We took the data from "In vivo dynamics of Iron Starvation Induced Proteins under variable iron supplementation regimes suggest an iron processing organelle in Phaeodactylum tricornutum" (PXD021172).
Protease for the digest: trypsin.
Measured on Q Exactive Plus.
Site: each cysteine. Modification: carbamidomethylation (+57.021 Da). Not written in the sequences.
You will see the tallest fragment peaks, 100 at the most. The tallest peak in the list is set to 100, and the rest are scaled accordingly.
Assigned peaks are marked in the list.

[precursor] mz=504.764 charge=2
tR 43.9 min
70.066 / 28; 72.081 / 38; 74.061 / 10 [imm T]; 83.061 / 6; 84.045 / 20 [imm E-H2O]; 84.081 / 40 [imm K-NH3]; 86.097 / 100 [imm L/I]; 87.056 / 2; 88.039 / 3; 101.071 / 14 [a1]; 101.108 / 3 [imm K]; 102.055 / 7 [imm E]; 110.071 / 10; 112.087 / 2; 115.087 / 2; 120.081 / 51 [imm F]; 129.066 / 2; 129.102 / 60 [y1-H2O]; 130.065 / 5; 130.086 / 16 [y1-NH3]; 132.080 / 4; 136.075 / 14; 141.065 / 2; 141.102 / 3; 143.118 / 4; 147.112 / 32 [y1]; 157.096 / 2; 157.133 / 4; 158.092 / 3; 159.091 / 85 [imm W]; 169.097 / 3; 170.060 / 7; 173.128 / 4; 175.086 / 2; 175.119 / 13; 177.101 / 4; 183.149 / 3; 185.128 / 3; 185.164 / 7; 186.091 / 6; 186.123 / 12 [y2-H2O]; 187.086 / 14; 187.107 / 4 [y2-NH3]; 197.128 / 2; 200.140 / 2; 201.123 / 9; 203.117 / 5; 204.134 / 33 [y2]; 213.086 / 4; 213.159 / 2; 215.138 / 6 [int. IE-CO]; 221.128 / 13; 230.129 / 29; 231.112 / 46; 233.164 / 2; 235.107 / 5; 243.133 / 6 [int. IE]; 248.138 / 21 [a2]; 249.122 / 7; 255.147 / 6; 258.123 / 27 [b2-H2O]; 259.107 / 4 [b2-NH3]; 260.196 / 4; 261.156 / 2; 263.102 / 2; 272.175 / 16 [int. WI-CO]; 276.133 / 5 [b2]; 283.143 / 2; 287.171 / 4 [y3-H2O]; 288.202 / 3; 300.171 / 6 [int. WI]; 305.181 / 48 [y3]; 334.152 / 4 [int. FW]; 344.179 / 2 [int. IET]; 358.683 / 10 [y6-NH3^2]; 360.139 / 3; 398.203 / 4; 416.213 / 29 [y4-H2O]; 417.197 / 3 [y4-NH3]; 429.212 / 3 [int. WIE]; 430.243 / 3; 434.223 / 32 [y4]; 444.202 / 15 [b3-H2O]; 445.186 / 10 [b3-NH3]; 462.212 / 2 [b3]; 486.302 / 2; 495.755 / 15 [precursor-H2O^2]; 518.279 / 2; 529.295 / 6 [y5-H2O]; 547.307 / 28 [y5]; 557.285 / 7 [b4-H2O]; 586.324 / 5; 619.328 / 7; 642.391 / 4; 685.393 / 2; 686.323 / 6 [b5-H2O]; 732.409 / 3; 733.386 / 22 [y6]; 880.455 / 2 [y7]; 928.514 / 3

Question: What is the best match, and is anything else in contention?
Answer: QFWIETGK
Match confidence: 99%